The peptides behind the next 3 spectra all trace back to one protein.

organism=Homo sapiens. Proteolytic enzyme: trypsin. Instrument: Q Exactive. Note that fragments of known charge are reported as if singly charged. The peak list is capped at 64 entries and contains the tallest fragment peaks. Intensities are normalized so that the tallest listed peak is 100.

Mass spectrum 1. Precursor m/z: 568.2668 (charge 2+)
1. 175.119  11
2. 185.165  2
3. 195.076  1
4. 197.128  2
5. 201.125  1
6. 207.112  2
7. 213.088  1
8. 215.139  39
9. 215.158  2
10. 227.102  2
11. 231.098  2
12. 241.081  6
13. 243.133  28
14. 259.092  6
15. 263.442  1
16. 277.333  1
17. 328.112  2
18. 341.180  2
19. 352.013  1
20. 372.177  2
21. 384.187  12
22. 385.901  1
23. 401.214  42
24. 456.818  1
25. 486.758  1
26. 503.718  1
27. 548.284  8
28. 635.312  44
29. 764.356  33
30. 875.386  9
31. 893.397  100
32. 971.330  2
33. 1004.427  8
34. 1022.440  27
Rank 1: LEEESFPER - very high, 99%
What each peak is: 175.119 y1 | 215.139 a2 | 227.102 int. PE | 231.098 int. EE-CO | 241.081 int. EE-H2O | 243.133 b2 | 259.092 int. EE | 372.177 b3 | 384.187 y3-NH3 | 401.214 y3 | 548.284 y4 | 635.312 y5 | 764.356 y6 | 875.386 y7-H2O | 893.397 y7 | 1004.427 y8-H2O | 1022.440 y8

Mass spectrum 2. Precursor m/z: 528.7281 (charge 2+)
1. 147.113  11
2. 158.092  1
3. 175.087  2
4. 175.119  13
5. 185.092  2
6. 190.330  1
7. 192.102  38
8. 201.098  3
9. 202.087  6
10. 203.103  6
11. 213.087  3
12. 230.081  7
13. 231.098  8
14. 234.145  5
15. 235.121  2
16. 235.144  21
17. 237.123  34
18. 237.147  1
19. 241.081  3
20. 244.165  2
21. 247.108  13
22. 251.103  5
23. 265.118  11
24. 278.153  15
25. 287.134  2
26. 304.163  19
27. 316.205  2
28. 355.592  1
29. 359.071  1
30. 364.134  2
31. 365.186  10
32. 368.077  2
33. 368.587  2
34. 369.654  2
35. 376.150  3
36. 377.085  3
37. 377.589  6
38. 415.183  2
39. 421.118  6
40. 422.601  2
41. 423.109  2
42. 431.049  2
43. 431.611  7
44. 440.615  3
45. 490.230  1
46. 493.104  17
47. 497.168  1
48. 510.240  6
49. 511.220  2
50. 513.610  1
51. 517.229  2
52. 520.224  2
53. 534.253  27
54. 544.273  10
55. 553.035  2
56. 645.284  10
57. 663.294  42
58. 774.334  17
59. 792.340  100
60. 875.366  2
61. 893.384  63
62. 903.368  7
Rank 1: YTEETEER - very high, 99%
What each peak is: 158.092 y1-NH3 | 175.119 y1 | 203.103 int. TE-CO | 213.087 int. TE-H2O | 231.098 int. TE | 237.123 a2 | 247.108 b2-H2O | 265.118 b2 | 287.134 y2-NH3 | 304.163 y2 | 376.150 b3-H2O | 517.229 y4-NH3 | 534.253 y4 | 645.284 y5-H2O | 663.294 y5 | 774.334 y6-H2O | 792.340 y6 | 875.366 y7-H2O | 893.384 y7

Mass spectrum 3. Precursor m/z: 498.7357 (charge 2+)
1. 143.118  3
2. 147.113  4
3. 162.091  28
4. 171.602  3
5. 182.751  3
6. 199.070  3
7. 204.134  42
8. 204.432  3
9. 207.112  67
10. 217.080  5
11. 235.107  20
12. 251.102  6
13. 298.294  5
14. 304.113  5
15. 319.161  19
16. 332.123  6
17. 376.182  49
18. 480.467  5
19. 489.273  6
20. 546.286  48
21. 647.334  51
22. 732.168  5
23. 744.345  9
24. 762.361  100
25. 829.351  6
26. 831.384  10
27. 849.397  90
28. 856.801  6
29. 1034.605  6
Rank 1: FSDTGLGDGK - very high, 99%
What each peak is: 147.113 y1 | 199.070 int. DT-H2O | 204.134 y2 | 207.112 a2 | 217.080 int. DT | 235.107 b2 | 304.113 int. SDT | 319.161 y3 | 332.123 b3-H2O | 376.182 y4 | 546.286 y6 | 647.334 y7 | 744.345 y8-H2O | 762.361 y8 | 831.384 y9-H2O | 849.397 y9

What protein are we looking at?
Thyroid hormone receptor-associated protein 3 (THRAP3, Q9Y2W1).

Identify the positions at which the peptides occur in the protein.
FSDTGLGDGK (378-387), LEEESFPER (490-498), YTEETEER (795-802).

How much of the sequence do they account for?
3%, that is 27 of 955 residues.